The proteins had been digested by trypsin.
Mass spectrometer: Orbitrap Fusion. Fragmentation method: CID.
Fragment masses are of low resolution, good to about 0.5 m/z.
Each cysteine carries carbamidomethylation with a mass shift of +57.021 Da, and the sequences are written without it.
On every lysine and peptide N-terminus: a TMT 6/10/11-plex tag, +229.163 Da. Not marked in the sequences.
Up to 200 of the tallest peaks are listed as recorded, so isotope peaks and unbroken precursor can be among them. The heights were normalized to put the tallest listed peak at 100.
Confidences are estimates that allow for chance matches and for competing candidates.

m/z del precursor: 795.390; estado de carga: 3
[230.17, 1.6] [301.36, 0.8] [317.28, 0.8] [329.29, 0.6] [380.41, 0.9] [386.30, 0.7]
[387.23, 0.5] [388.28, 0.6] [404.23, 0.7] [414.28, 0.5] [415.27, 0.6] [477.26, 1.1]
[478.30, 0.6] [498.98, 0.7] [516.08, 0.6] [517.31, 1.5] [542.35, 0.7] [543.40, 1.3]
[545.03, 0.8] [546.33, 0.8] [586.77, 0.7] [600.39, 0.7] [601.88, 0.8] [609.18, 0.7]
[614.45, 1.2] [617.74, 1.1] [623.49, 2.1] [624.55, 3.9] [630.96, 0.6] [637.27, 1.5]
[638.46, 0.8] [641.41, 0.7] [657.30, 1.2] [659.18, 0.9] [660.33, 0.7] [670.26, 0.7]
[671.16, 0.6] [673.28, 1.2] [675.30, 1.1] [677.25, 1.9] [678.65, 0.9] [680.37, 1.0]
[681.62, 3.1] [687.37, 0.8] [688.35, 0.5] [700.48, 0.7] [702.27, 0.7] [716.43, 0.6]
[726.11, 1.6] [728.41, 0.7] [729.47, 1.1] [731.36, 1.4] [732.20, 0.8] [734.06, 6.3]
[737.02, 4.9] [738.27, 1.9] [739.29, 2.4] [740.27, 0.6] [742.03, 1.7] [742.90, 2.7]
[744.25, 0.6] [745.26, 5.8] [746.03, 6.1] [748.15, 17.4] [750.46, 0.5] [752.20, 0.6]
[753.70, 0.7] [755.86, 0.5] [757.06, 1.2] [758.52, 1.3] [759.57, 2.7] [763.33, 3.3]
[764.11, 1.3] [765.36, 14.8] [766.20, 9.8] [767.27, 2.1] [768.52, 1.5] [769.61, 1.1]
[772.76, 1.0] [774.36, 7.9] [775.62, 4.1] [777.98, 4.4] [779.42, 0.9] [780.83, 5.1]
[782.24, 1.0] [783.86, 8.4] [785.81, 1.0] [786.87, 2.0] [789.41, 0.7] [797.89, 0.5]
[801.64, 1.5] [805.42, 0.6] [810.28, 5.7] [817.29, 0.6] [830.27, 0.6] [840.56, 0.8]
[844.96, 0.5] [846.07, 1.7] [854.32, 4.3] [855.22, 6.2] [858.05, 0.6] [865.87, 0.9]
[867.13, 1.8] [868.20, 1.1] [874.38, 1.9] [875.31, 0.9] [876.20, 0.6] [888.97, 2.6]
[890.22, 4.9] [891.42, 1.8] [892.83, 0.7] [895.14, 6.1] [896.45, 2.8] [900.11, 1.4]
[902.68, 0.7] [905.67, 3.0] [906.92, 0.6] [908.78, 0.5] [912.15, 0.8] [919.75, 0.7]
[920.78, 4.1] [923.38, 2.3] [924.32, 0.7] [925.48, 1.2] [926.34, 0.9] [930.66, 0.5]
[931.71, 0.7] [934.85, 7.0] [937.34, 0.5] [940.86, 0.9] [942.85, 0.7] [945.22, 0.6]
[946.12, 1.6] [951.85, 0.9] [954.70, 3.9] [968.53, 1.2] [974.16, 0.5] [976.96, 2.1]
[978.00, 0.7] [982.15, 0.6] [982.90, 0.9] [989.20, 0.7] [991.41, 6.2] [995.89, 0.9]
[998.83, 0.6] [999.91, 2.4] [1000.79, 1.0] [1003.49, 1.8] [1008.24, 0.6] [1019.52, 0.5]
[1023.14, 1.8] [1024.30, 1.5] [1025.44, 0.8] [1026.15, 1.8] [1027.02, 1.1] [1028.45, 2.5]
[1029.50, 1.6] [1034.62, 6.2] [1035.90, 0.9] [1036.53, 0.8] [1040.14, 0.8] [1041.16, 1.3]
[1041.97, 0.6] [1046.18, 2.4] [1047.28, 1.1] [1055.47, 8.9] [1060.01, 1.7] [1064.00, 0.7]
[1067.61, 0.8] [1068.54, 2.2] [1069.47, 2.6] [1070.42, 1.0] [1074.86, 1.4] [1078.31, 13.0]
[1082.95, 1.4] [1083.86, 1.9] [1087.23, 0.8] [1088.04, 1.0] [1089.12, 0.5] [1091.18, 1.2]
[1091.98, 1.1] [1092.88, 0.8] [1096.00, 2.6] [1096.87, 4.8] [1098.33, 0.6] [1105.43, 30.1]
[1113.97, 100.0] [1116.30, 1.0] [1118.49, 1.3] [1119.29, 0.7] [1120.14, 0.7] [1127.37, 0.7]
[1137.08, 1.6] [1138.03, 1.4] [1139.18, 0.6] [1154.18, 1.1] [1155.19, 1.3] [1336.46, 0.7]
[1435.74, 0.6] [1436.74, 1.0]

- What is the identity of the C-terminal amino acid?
  It is arginine (R).

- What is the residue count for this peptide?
  15 residues.

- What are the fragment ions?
  y7 890.22, y10++ 745.26, y14++ 1034.62, b5 895.14, b10++ 854.32, b13++ 1055.47, b14++ 1105.43, b4-H2O or b8++ 748.15

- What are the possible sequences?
  SCCEEQNKVNCLQTR (0.99)

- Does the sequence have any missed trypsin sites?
  1 skipped, after K8.

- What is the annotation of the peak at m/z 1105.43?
  m/z 1105.43 is b14++: the first 14 residues (SCCEEQNKVNCLQT), charge 2+.